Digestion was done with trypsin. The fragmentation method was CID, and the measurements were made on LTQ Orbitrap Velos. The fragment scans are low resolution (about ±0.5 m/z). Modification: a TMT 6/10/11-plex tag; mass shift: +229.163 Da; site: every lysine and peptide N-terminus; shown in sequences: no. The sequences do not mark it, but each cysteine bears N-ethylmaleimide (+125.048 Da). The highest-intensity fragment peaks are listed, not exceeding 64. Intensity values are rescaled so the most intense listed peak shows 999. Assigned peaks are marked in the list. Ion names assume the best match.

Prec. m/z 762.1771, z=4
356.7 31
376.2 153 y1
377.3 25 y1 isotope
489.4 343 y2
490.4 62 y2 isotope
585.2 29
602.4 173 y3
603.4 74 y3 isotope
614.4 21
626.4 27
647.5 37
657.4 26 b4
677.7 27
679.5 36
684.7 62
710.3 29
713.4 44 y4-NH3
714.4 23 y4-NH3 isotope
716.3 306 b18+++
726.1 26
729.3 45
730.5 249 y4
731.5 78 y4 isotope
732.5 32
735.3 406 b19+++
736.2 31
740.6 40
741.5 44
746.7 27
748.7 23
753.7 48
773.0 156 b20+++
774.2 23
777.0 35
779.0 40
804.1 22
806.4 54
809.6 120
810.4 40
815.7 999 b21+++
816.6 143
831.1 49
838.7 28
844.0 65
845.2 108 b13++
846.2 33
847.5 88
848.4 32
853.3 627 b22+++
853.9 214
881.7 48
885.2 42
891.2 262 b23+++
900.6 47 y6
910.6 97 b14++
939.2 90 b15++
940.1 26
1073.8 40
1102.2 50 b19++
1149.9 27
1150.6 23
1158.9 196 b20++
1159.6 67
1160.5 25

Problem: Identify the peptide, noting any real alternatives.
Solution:
- LISNPTNFNHIAHMGPGDGIQILK (very high)

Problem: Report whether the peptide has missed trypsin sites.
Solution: No.

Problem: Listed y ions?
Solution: y1, y2, y3, y4 and y6.

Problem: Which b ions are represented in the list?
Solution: b4, b13, b14, b15, b18, b19, b20, b21, b22 and b23.

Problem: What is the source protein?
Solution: Serine/threonine-protein kinase MRCK alpha (Cdc42bpa, Q3UU96), residues 1557 to 1580.